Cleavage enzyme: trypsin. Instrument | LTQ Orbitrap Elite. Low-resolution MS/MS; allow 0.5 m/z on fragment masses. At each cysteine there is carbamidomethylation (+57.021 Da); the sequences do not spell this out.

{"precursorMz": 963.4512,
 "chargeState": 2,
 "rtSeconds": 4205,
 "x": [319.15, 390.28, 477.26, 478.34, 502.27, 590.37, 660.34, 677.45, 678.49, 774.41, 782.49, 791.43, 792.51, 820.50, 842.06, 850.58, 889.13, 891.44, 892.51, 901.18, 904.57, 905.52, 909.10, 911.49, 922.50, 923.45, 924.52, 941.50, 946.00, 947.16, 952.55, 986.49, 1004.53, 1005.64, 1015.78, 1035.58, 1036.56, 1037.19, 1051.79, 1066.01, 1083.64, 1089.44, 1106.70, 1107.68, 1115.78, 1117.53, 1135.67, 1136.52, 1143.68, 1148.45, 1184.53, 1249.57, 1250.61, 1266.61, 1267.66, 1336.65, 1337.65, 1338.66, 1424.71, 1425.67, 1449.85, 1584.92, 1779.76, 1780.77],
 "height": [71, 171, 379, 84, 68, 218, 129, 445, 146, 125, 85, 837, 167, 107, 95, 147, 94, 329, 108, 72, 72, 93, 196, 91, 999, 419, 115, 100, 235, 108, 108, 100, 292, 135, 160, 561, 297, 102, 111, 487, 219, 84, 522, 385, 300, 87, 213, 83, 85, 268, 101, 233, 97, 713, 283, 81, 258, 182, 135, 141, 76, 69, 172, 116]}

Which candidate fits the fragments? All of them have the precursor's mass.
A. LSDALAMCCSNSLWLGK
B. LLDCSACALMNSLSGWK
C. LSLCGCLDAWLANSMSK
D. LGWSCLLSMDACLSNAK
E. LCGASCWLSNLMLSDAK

Choice B, LLDCSACALMNSLSGWK. b and y ion matches: 3 for A, 23 for B, 1 for C, 1 for D and 3 for E.

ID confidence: firm
Assignments:
* 922.50 = y8
* 791.43 = y7
* 1266.61 = y11
* 1035.58 = y9
* 1106.70 = y10
* 677.45 = y6
* 923.45 = y8 M+1
* 1107.68 = y10 M+1
* 477.26 = y4
* 891.44 = b8
* 1036.56 = y9 M+1
* 1004.53 = b9
* 1267.66 = y11 M+1
* 1337.65 = y12
* 1249.57 = b11
* 590.37 = y5
* 1135.67 = b10
* 1338.66 = y12 M+1
* 1779.76 = b16
* 390.28 = y3
* 792.51 = y7 M+1
* 850.58 = y15++
* 678.49 = y6 M+1
* 1425.67 = y13 M+1
* 1005.64 = b9 M+1
* 1424.71 = y13
* 660.34 = b6
* 774.41 = y7-NH3
* 1780.77 = b16 M+1
* 892.51 = b8 M+1
* 820.50 = b7
* 986.49 = b9-H2O
* 1250.61 = b11 M+1
* 905.52 = y8-NH3
* 1117.53 = b10-H2O
* 478.34 = y4 M+1
* 1136.52 = b10 M+1
* 1336.65 = b12
* 1449.85 = b13
* 904.57 = y8-H2O
* 1584.92 = y14
* 502.27 = b4